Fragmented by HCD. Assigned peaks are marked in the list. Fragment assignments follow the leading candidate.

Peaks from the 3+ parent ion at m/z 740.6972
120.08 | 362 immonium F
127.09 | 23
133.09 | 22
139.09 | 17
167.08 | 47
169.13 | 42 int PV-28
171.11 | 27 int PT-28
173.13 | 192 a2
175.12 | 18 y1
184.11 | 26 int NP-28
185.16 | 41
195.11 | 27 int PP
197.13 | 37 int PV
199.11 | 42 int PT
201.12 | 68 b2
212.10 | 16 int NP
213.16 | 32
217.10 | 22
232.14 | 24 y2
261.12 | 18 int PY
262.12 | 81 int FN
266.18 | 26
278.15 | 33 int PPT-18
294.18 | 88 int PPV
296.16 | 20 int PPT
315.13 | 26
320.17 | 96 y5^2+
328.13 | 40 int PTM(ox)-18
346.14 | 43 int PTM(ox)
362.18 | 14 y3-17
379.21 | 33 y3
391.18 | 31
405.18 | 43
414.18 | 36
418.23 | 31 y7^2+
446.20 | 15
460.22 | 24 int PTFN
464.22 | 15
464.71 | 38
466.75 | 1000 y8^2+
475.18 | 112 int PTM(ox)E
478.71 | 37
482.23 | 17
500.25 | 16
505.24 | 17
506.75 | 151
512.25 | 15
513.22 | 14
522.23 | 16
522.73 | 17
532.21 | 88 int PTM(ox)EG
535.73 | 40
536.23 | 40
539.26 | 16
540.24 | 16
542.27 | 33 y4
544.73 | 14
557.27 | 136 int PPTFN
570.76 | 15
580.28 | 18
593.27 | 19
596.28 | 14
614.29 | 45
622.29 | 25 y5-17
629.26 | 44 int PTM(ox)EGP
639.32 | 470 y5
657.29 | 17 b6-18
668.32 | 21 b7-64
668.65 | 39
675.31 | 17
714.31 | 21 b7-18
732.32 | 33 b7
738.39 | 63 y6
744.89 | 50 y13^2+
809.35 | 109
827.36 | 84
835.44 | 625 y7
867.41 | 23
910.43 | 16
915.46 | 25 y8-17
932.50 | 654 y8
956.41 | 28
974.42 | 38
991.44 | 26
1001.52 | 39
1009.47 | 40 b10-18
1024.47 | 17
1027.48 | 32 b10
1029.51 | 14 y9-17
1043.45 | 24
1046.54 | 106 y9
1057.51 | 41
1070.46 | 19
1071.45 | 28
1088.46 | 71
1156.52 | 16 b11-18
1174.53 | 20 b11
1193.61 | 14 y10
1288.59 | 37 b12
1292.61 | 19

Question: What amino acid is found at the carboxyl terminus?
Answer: Arginine, symbol R.

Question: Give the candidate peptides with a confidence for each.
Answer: SLPTM(ox)EGPPTFNPPVPYFGR, probability 99%

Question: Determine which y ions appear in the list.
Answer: y1, y2, y3, y4, y5, y6, y7, y8, y9, y10 and y13.

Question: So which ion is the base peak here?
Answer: The peak at m/z 466.75 is the ion y8^2+, which here means the last 8 residues (PPVPYFGR), charge 2+.

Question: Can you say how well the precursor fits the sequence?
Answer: -1.1 ppm, based on a calculated m/z of 740.6980.

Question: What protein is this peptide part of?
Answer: Galectin-4 (LGALS4, P56470), residues 178 to 197.